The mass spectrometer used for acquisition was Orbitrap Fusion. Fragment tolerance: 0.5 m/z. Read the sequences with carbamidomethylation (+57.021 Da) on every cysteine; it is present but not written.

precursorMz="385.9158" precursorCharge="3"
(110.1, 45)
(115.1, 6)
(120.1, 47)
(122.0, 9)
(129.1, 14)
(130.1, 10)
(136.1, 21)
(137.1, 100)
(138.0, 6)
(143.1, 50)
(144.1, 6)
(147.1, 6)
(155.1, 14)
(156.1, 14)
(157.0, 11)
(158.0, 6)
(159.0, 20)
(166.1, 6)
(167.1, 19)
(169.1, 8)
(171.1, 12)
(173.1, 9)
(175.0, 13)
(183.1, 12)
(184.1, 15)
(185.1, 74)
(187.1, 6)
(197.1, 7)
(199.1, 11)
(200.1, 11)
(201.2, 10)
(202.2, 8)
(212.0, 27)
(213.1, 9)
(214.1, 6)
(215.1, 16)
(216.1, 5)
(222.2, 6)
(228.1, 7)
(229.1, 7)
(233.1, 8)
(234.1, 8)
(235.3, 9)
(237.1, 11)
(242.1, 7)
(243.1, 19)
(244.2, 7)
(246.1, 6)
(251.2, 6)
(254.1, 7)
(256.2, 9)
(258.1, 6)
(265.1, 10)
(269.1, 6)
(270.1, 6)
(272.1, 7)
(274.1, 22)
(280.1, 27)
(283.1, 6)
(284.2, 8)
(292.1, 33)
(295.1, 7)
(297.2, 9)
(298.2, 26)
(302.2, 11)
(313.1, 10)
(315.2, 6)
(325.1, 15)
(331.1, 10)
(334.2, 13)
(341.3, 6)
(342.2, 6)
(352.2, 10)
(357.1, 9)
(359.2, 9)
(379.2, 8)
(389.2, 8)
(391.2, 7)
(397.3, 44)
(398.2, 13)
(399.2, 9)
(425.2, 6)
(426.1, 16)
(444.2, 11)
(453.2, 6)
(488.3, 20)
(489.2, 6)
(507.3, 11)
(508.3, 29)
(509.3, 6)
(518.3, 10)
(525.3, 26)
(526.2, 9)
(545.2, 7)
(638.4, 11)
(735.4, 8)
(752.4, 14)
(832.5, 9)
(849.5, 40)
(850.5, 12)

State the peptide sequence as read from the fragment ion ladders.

The precursor, m/z 385.9158 with charge state 3+, has neutral mass 1154.726 Da.

From the C-terminus, the y series, with water plus one proton (19.018) as its origin:
y? 185.1: +166.1 = a stretch that the mass alone does not identify
y? 298.2: +113.1 = L/I
y? 397.3: +99.1 = V
y? 525.3: +128.0 = K/Q
y? 638.4: +113.1 = L/I
y? 752.4: +114.0 = N
y? 849.5: +97.1 = P
Last y ion to MH+: 306.2 = a stretch that the mass alone does not identify

b-ion ladder, read starting at the N-terminus, from a single proton (1.007):
b2 171.1: +170.1 = a gap that may be A + V, or G + L/I (this step gives no order)
b? 518.3: +347.2 = a stretch that the mass alone does not identify

From b 171.1, y 849.5 and the neutral mass: 136.1 = a stretch that the mass alone does not identify

Putting the steps together: <gap 170.1><gap 136.1>PNL(K/Q)VL<gap 166.1>. This is not a full sequence. L is written for L/I.

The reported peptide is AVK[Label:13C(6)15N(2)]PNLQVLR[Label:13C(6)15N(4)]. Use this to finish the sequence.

Gap 170.1 -> AV (170.106)
Gap 136.1 -> K[Label:13C(6)15N(2)] (136.109)
Gap 166.1 -> R[Label:13C(6)15N(4)] (166.109)
Total: 1154.725 Da calculated, 1154.726 Da from the precursor.

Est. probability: 0.99
Marked peaks:
185.1 y1
298.2 y2
397.3 y3
199.1 y3²⁺
525.3 y4
638.4 y5
752.4 y6
849.5 y7
425.2 y7²⁺
171.1 b2
518.3 b5
167.1 y1-H2O
280.1 y2-H2O
379.2 y3-H2O
735.4 y6-NH3
143.1 a2
398.2 y3 iso1
526.2 y4 iso1
850.5 y7 iso1